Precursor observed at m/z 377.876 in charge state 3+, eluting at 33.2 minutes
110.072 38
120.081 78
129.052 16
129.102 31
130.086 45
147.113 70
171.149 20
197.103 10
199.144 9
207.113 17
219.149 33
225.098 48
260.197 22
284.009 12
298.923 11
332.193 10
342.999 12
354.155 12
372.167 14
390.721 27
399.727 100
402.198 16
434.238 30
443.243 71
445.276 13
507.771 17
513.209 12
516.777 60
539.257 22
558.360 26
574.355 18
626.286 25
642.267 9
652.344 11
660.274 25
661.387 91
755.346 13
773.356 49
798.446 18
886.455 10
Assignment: VFSHSSNLIK
Estimated confidence: very strong, 99%
Alternative assignments: none found
Modifications: none
Chemical formula: C51H82N14O15
Explained intensity: 72%
Source protein: Zinc finger protein with KRAB and SCAN domains 4 (ZKSCAN4, Q969J2)
Assigned peaks: immonium H at 110.072, immonium F at 120.081, y1-H2O+ at 129.102, y1-NH3+ at 130.086, y1+ at 147.113, internal SH-CO at 197.103, a2+ at 219.149, internal SH at 225.098, y2+ at 260.197, internal FSH-H2O at 354.155, internal FSH at 372.167, y7-H2O++ at 390.721, y7++ at 399.727, internal SSNL at 402.198, y8-H2O++ at 434.238, y8++ at 443.243, y9-H2O++ at 507.771, y9++ at 516.777, y5+ at 574.355, y6+ at 661.387, y7+ at 798.446

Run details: The sample was prepared from Homo sapiens. For digestion, trypsin was used. Acquired with HCD fragmentation.